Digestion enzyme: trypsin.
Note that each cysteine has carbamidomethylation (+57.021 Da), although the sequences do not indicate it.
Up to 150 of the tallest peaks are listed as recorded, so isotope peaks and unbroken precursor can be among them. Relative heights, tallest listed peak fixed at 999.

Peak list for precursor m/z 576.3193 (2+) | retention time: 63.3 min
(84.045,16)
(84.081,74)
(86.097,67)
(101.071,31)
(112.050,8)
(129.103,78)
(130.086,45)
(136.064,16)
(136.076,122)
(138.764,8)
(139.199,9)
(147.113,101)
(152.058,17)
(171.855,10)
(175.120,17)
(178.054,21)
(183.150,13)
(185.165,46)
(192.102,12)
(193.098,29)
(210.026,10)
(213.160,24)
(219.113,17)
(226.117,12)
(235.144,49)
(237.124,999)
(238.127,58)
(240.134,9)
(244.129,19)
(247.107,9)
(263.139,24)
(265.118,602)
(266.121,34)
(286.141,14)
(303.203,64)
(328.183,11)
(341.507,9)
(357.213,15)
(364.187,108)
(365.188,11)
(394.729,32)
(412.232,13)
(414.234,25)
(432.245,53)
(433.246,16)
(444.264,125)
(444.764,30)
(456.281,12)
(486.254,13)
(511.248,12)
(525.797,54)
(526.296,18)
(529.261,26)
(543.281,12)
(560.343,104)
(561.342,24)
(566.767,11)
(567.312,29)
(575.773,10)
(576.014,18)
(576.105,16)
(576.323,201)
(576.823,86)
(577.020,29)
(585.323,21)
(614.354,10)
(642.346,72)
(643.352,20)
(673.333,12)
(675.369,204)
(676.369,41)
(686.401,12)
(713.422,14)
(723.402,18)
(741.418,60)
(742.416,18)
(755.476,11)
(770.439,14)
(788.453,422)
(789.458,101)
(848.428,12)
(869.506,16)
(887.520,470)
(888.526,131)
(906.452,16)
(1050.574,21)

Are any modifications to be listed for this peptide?
The answer is no.

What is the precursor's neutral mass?
That works out to 1150.624 Da: (m/z − 1.00728) × 2.

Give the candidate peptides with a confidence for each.
TYVLDKEGVK
Chance of being right: 0.99
Close rivals: -

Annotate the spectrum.
Imm-E-H2O (84.045), Imm-K-NH3 (84.081), Imm-L/I (86.097), y1-H2O+ (129.103), y1-NH3+ (130.086), Imm-Y (136.076), y1+ (147.113), int. VL-CO (185.165), int. VL (213.160), int. YV-CO (235.144), a2+ (237.124), a2+ isotope (238.127), int. DK (244.129), b2-H2O+ (247.107), int. YV (263.139), b2+ (265.118), b2+ isotope (266.121), int. EGV (286.141), y3+ (303.203), int. LDK (357.213), b3+ (364.187), b3+ isotope (365.188), y7++ (394.729), y4-H2O+ (414.234), y4+ (432.245), y4+ isotope (433.246), y8++ (444.264), y8++ isotope (444.764), int. VLDK (456.281), int. LDKE (486.254), y9++ (525.797), y9++ isotope (526.296), y5+ (560.343), y5+ isotope (561.342), parent-H2O++ (567.312), parent++ (576.323), parent++ isotope (576.823), y6+ (675.369), y6+ isotope (676.369), y7-H2O+ (770.439), y7+ (788.453), y7+ isotope (789.458), y8-H2O+ (869.506), y8+ (887.520), y8+ isotope (888.526), b8+ (906.452), y9+ (1050.574)